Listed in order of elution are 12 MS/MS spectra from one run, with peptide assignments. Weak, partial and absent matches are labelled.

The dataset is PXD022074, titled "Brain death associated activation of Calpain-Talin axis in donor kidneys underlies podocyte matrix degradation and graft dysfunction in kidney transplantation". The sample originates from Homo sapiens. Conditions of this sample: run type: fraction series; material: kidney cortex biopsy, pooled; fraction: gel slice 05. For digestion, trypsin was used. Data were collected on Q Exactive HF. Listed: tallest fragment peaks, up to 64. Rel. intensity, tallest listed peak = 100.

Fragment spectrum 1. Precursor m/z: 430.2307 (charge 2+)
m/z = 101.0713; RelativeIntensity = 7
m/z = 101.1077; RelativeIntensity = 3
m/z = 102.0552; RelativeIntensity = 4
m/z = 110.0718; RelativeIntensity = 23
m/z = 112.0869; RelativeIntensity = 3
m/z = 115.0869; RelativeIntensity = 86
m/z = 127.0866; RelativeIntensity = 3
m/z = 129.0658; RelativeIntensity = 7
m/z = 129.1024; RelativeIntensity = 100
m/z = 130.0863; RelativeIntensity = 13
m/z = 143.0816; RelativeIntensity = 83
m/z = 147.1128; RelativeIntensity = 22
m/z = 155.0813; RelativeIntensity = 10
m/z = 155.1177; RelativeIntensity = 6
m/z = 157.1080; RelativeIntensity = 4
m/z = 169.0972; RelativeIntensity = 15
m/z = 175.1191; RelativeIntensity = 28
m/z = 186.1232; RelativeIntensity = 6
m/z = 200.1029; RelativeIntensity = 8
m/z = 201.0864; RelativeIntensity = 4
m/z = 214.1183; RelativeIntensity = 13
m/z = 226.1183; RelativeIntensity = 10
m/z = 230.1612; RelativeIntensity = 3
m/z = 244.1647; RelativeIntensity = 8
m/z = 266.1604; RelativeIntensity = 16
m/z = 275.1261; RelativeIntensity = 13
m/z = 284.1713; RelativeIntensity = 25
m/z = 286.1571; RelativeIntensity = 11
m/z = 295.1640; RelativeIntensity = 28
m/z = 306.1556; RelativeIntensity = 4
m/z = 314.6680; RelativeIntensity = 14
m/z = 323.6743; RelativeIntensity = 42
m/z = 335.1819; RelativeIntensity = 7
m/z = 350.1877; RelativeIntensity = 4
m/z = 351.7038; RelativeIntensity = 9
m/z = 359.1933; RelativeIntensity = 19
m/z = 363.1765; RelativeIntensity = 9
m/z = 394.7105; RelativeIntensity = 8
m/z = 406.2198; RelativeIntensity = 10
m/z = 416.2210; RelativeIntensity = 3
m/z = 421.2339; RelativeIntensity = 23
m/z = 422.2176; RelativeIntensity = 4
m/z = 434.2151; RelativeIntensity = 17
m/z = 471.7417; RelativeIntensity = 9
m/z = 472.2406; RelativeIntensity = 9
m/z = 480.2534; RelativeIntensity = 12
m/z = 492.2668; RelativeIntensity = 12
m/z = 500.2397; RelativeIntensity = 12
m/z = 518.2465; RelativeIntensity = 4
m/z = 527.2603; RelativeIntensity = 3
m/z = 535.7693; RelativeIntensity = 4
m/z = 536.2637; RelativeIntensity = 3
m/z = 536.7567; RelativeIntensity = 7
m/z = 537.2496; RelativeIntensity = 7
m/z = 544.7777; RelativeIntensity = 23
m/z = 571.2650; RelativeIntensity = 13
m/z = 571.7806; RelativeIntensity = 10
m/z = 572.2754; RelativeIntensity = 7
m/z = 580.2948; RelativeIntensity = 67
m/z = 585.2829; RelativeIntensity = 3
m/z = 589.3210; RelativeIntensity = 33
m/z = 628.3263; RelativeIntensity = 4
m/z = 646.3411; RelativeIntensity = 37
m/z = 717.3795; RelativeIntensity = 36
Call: AAAGPAHHK (0.99)
Elemental formula: C37H58N14O10
Stretches of unproven order: none
Fragment assignments:
  101.07 int AG-CO
  101.11 imm K
  110.07 imm H
  115.09 a_2
  127.09 int GP-CO
  129.07 int AG
  129.10 y_1-H2O
  130.09 y_1-NH3
  143.08 b_2
  147.11 y_1
  155.08 int GP
  169.10 int PA
  186.12 a_3
  200.10 int AAG
  214.12 b_3
  226.12 int AGP
  266.16 y_2-H2O
  275.13 int HH
  284.17 y_2
  295.16 y_5^2
  306.16 int PAH
  323.67 y_6^2
  359.19 y_7^2
  363.18 int GPAH
  394.71 y_8^2
  421.23 y_3
  492.27 y_4
  589.32 y_5
  646.34 y_6
  717.38 y_7

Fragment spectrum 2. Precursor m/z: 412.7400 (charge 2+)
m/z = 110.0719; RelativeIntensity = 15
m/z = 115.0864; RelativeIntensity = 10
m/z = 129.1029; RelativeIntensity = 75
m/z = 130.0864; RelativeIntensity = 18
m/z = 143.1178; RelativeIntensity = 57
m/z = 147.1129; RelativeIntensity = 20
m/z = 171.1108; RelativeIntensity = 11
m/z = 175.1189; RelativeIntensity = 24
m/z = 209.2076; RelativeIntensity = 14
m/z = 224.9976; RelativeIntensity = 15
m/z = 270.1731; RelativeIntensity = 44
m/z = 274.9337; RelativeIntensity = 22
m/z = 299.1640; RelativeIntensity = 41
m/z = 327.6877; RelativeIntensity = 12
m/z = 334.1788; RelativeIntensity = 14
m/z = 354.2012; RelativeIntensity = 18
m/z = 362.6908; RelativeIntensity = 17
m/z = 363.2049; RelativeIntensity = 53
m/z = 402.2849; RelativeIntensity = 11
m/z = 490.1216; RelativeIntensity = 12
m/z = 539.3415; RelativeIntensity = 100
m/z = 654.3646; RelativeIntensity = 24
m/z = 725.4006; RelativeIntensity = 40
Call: VADHRVK (0.99)
Elemental formula: C35H61N13O10
Stretches of unproven order: R5-V6
Fragment assignments:
  110.07 imm H
  129.10 y_1-H2O
  130.09 y_1-NH3
  143.12 a_2
  147.11 y_1
  171.11 b_2
  270.17 y_4^2
  327.69 y_5^2
  354.20 y_6-H2O^2
  363.20 y_6^2
  402.28 y_3
  539.34 y_4
  654.36 y_5
  725.40 y_6

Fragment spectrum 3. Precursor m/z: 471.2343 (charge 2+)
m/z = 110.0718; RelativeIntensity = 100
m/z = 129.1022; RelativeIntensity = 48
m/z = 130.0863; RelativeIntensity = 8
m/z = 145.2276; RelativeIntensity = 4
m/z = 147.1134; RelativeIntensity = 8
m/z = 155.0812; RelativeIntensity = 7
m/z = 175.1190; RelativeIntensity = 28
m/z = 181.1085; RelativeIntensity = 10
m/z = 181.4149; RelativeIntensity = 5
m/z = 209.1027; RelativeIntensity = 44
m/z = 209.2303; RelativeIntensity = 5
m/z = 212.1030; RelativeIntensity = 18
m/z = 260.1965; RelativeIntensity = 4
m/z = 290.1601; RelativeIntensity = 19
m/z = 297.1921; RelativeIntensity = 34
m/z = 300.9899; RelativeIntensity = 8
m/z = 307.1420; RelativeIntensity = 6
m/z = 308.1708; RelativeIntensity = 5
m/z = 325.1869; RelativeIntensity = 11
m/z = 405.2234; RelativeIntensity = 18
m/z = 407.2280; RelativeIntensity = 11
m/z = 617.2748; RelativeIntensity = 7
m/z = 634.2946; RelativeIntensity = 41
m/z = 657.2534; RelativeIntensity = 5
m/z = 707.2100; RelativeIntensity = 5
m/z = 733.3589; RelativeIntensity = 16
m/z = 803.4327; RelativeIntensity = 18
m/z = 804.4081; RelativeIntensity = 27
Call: HAVPC[Carbamidomethyl]TTR (0.99)
Elemental formula: C38H64N14O12S
Stretches of unproven order: C5-T7
Fragment assignments:
  110.07 imm H
  175.12 y_1
  181.11 a_2
  209.10 b_2
  290.16 b_3-H2O
  308.17 b_3
  405.22 b_4
  617.27 y_5-NH3
  634.29 y_5
  733.36 y_6
  804.41 y_7

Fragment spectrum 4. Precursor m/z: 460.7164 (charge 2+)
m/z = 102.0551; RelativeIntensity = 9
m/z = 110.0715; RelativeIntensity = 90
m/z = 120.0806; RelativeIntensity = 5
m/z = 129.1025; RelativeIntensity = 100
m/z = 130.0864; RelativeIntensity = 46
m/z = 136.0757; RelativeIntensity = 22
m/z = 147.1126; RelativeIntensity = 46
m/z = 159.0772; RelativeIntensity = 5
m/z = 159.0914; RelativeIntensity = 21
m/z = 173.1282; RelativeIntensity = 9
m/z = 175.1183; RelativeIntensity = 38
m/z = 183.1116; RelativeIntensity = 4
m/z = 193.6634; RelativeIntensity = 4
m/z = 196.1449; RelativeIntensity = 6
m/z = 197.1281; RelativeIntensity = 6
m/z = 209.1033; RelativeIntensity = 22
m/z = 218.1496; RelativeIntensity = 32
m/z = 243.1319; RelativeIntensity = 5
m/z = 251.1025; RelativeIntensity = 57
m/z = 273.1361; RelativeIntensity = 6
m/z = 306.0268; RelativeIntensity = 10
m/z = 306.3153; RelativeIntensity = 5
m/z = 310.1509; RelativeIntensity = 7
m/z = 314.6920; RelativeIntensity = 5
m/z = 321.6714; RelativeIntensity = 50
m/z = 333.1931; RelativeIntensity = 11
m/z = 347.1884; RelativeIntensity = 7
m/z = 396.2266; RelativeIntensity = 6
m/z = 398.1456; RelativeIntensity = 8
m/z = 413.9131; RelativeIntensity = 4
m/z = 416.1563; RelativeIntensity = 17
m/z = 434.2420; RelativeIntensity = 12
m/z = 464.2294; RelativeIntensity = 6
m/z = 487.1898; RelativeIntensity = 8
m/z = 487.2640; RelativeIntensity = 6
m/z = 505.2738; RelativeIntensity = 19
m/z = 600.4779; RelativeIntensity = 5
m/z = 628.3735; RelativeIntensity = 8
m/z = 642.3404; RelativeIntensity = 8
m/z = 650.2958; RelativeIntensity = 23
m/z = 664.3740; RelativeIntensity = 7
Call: DYHATWK (0.99)
Elemental formula: C43H57N11O12
Stretches of unproven order: D1-Y2
Fragment assignments:
  110.07 imm H
  129.10 y_1-H2O
  130.09 y_1-NH3
  136.08 imm Y
  147.11 y_1
  159.09 imm W
  209.10 int HA
  251.10 a_2
  310.15 int HAT
  321.67 y_5^2
  333.19 y_2
  398.15 b_3-H2O
  416.16 b_3
  434.24 y_3
  487.19 b_4
  487.26 y_4-H2O
  505.27 y_4
  642.34 y_5

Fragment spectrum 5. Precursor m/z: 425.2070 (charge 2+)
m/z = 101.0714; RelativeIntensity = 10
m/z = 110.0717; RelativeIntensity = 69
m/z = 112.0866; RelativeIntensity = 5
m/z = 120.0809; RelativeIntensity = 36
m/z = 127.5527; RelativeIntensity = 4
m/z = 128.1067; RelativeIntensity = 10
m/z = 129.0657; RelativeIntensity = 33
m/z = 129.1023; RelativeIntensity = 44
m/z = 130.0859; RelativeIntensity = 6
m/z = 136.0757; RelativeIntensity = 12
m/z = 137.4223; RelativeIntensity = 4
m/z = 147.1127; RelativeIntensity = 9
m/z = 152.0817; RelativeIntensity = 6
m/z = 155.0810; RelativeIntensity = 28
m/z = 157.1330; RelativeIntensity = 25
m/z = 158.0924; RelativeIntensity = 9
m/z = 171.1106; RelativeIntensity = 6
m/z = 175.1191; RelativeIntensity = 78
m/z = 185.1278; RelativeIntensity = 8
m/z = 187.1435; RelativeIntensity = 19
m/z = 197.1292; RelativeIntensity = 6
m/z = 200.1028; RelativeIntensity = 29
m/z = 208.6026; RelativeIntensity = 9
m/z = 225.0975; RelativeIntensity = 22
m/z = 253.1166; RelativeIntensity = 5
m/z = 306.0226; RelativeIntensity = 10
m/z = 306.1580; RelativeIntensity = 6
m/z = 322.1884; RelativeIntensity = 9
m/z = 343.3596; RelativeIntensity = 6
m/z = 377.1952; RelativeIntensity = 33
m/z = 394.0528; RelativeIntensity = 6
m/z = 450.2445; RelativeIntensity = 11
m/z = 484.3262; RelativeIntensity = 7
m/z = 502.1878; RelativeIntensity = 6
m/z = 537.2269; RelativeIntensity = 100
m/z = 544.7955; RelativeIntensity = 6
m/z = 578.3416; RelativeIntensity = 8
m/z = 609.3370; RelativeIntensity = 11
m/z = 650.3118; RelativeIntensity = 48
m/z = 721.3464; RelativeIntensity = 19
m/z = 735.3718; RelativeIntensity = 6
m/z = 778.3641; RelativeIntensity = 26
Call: AGALC[Carbamidomethyl]AMR (0.99)
Elemental formula: C33H60N12O10S2
Stretches of unproven order: none
Fragment assignments:
  101.07 a_2
  112.09 imm R-NH3
  129.07 b_2
  157.13 int AL-CO
  158.09 y_1-NH3
  175.12 y_1
  185.13 int AL
  200.10 b_3
  306.16 y_2
  377.20 y_3
  537.23 y_4
  650.31 y_5
  721.35 y_6
  778.36 y_7

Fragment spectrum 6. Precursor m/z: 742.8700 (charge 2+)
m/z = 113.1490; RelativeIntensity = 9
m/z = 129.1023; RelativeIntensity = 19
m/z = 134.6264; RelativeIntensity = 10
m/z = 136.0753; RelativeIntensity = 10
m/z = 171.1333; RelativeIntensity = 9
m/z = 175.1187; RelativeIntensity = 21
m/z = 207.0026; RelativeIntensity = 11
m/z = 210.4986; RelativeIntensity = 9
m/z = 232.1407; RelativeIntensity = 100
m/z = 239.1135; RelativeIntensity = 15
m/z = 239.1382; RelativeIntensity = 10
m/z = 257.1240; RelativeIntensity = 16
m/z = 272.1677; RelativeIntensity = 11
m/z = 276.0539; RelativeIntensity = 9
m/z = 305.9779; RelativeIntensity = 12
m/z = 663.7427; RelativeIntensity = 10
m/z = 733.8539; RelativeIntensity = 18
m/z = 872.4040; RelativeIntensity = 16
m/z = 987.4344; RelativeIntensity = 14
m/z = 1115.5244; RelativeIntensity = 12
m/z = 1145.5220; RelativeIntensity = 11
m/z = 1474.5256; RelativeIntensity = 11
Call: QQLKDQYFMQR (0.99)
Elemental formula: C65H101N19O19S
Stretches of unproven order: Q6-Q10
Fragment assignments:
  136.08 imm Y
  175.12 y_1
  239.11 b_2-H2O
  257.12 b_2
  872.40 y_6
  987.43 y_7
  1115.52 y_8

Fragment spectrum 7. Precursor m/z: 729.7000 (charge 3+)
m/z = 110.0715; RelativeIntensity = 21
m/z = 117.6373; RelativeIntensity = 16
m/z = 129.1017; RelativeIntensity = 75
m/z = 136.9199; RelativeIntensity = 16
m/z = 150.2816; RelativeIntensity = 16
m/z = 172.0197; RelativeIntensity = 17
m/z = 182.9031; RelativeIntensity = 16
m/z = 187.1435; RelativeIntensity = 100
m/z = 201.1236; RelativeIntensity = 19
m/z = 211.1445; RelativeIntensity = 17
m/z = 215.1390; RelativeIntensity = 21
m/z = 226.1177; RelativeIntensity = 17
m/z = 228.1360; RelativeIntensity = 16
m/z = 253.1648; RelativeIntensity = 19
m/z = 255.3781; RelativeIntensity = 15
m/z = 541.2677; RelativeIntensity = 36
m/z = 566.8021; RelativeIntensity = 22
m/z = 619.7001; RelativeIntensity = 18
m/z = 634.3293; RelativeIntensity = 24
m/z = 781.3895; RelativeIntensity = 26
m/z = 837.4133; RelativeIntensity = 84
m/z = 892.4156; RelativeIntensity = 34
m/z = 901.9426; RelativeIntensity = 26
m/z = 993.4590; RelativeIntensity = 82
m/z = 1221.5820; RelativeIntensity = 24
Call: IRDPNQGGKDITEEIMSGAR (0.90)
Elemental formula: C89H151N29O33S
Stretches of unproven order: I1-D3, P4-G7, G8-K9, I15-R20
Fragment assignments:
  253.16 b_2-NH3
  541.27 b_10^2
  634.33 y_6
  781.39 b_7
  892.42 y_8
  901.94 y_17^2
  993.46 y_9
  1221.58 y_11

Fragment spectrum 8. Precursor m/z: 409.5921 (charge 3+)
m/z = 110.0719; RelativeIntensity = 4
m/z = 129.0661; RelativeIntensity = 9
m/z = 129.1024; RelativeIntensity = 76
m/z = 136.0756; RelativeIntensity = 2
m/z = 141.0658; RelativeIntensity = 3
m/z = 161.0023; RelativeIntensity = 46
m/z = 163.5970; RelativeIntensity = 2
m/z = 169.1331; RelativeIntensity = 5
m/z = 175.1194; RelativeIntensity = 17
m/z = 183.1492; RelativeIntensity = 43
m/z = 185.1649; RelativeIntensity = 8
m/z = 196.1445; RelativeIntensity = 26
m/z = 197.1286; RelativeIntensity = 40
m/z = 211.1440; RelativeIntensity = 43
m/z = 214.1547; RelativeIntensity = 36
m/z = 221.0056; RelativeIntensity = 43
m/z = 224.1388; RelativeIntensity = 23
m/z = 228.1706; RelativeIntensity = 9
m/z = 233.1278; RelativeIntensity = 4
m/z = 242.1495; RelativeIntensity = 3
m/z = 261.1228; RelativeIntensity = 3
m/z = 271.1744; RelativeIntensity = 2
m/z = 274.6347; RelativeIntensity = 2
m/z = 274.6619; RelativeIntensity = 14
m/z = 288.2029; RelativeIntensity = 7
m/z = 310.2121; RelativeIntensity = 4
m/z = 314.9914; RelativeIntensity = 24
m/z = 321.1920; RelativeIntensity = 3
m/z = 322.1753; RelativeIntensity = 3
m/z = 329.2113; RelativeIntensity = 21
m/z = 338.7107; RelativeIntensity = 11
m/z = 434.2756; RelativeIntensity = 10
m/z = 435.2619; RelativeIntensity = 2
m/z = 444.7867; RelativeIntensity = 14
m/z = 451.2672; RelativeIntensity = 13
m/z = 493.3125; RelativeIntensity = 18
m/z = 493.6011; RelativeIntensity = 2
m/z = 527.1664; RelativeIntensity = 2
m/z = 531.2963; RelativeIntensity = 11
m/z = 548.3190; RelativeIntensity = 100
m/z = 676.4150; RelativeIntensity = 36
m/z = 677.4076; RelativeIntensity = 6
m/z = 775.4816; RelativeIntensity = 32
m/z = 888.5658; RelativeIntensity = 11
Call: QLPLVKPYLR (0.99)
Elemental formula: C59H99N15O13
Stretches of unproven order: Q1-L2
Fragment assignments:
  136.08 imm Y
  175.12 y_1
  183.15 int LP-CO
  211.14 int LP
  214.15 a_2
  224.14 b_2-H2O
  228.17 int VK
  233.13 int PY-CO
  242.15 b_2
  261.12 int PY
  271.17 y_2-NH3
  274.66 y_4^2
  288.20 y_2
  310.21 int PLV
  321.19 b_3-H2O
  322.18 b_3-NH3
  329.21 y_8^3
  338.71 y_5^2
  434.28 b_4-H2O
  435.26 b_4-NH3
  444.79 y_7^2
  451.27 y_3
  493.31 y_8^2
  531.30 y_4-NH3
  548.32 y_4
  676.42 y_5
  775.48 y_6
  888.57 y_7

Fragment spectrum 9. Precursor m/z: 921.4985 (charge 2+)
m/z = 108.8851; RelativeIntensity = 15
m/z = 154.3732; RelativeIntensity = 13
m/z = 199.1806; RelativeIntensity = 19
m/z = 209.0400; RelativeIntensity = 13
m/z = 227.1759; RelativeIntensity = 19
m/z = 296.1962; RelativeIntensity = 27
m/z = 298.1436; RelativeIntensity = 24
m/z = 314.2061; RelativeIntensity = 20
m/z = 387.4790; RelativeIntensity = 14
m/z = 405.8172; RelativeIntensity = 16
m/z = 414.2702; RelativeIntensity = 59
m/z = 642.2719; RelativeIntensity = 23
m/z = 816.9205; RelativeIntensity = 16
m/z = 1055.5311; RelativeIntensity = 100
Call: IISLSSSVPEAESQPIGK (0.60)
Fragment assignments:
  199.18 a_2
  227.18 b_2
  296.20 b_3-H2O
  314.21 b_3
  414.27 y_4
  642.27 int PEAESQ
  1055.53 y_10

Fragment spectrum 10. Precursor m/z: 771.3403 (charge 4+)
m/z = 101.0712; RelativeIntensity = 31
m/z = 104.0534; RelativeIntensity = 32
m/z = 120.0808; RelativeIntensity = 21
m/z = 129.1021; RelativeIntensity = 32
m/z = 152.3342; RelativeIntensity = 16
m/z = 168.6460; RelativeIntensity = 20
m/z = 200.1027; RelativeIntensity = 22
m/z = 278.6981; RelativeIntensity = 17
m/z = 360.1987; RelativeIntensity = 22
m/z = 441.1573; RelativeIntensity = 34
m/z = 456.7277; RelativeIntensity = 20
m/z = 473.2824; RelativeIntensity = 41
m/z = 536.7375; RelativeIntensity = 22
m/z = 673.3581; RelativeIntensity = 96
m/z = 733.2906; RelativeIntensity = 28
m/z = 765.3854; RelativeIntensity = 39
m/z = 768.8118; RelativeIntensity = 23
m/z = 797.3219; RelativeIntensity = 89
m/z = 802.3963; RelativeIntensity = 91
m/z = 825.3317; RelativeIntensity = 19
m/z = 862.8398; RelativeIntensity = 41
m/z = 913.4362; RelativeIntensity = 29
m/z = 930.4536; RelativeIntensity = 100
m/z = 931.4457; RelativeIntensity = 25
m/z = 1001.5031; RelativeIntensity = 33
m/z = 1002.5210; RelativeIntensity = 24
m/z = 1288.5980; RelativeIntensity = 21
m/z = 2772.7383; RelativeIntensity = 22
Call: RKQDDADQDMMMAGMASQAAQEAEINAR (0.90)
Elemental formula: C120H200N40O47S4
Stretches of unproven order: R1-D9, A16-A19, A23-E24, N26-R28
Fragment assignments:
  101.07 imm Q
  104.05 imm M
  200.10 int QA
  360.20 y_3
  456.73 y_8-H2O^2
  473.28 y_4
  536.74 b_9^2
  673.36 y_6
  733.29 b_12^2
  768.81 b_13^2
  797.32 b_14^2
  802.40 y_7
  862.84 b_15^2
  913.44 y_8-NH3
  930.45 y_8
  1001.50 y_9

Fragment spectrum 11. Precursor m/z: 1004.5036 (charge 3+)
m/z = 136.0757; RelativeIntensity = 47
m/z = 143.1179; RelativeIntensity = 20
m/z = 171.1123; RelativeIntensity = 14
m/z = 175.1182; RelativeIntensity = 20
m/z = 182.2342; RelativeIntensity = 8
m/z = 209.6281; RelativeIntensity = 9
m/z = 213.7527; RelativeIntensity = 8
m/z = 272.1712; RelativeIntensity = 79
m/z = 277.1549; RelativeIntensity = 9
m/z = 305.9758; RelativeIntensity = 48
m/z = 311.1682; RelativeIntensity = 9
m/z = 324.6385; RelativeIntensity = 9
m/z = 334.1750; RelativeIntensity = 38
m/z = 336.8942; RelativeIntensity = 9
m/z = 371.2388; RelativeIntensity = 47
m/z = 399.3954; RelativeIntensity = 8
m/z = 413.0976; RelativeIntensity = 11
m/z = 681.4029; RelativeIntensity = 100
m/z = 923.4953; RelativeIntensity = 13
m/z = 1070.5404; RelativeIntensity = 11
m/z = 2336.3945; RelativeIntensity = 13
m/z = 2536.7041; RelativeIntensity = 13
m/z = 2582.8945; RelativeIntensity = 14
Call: AVYLGELPHDQDVVEYIM[Oxidation]NQPNVVPR (0.90)
Elemental formula: C134H207N35O42S
Stretches of unproven order: A1-V2, L4-I17, N19-Q20, P21-V23
Fragment assignments:
  136.08 imm Y
  143.12 a_2
  171.11 b_2
  175.12 y_1
  272.17 y_2
  277.15 int YL
  311.17 int PNV
  334.18 b_3
  371.24 y_3
  681.40 y_6
  923.50 y_8
  1070.54 y_9

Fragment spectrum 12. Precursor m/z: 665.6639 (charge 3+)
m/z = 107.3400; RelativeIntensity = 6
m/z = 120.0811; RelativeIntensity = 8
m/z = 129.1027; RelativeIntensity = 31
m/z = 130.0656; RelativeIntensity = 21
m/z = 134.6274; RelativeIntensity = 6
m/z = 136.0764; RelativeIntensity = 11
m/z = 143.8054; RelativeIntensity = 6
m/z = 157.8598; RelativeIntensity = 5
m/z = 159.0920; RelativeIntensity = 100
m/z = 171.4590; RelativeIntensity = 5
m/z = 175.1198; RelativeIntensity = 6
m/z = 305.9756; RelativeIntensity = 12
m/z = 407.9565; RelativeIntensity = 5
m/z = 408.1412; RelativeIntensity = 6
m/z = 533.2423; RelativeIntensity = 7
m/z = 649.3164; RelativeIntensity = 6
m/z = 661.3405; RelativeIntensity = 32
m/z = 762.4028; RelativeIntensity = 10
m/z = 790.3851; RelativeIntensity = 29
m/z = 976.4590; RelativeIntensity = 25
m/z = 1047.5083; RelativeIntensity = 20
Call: KYEDLLWAWEGWRDK (0.90)
Elemental formula: C95H131N23O25
Stretches of unproven order: K1-L5, G11-K15
Fragment assignments:
  129.10 y_1-H2O
  136.08 imm Y
  159.09 imm W
  408.14 int YED
  649.32 b_5
  661.34 y_5
  762.40 b_6
  790.39 y_6
  976.46 y_7
  1047.51 y_8